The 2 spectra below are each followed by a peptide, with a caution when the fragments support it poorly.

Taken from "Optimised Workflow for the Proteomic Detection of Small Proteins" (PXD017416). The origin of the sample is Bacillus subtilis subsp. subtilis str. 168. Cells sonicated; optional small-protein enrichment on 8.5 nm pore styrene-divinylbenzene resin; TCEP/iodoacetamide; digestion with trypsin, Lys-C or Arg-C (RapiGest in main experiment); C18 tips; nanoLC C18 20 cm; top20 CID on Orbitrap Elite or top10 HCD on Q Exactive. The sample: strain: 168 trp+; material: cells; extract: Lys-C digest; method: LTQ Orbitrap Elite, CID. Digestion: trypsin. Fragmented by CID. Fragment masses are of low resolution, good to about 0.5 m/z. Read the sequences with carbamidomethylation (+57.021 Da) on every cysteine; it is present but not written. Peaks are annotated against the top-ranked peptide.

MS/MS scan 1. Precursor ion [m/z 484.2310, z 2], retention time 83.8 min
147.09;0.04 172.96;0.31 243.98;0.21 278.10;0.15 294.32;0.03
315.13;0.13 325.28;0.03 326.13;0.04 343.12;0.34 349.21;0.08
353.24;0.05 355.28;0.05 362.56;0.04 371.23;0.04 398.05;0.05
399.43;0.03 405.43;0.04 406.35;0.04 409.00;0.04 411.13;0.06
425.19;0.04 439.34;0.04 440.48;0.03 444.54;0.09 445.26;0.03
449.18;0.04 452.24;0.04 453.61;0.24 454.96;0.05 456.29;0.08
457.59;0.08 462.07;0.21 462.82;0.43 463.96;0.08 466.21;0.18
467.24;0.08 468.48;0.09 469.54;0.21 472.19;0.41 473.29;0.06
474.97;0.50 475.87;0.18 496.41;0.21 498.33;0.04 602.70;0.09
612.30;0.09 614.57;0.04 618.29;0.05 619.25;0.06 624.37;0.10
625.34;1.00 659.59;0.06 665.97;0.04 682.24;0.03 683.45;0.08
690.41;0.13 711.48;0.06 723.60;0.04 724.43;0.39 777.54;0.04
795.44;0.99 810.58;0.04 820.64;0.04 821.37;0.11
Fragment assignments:
ion	m/z
y1	147.09
y2	278.10
y3	349.21
y4	496.41
y5	625.34
y6	724.43
y7	795.44
b1	172.96
b2	243.98
b3	343.12
b4	472.19
b5	619.25
b6	690.41
b7	821.37
y7-H2O	777.54
b3-H2O	325.28
a3	315.13
precursor-H2O++	474.97
b4 isotope	473.29
Possible peptides:
#1 [Carbamyl]-EAVEFAMK (prob. 0.90)
Matched intensity: 59%
Cleavages seen: 7 of 7
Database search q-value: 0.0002
Residues whose order the peaks leave open: none

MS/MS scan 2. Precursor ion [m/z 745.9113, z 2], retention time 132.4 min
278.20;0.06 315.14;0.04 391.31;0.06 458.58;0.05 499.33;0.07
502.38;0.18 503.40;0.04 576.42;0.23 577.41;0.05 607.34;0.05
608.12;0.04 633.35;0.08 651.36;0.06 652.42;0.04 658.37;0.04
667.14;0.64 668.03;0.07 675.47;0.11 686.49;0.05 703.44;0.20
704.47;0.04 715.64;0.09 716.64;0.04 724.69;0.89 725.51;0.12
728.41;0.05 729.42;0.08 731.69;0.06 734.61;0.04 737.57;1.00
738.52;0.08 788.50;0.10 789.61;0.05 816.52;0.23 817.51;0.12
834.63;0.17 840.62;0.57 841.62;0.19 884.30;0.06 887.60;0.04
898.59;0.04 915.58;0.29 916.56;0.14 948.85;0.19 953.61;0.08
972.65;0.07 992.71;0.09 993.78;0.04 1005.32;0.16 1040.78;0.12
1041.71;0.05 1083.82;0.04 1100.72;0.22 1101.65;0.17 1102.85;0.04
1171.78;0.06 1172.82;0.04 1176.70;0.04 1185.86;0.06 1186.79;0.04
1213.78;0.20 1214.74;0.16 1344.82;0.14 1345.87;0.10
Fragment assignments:
ion	m/z
y2	278.20
y3	391.31
y5	576.42
y6	675.47
y7	788.50
y9	992.71
y11	1176.70
y12++	667.14
b2	315.14
b4	499.33
b6	703.44
b7	816.52
b8	915.58
b9	972.65
b10	1100.72
b11	1213.78
b12	1344.82
y4-NH3	502.38
b6-NH3	686.49
b8-NH3	898.59
a8	887.60
y4-NH3 isotope	503.40
y5 isotope	577.41
b6 isotope	704.47
y7 isotope	789.61
b7 isotope	817.51
b8 isotope	916.56
y9 isotope	993.78
b10 isotope	1101.65
b11 isotope	1214.74
b12 isotope	1345.87
Possible peptides:
#1 [Carbamyl]-DRAIGFLVGQIMK (prob. 0.70)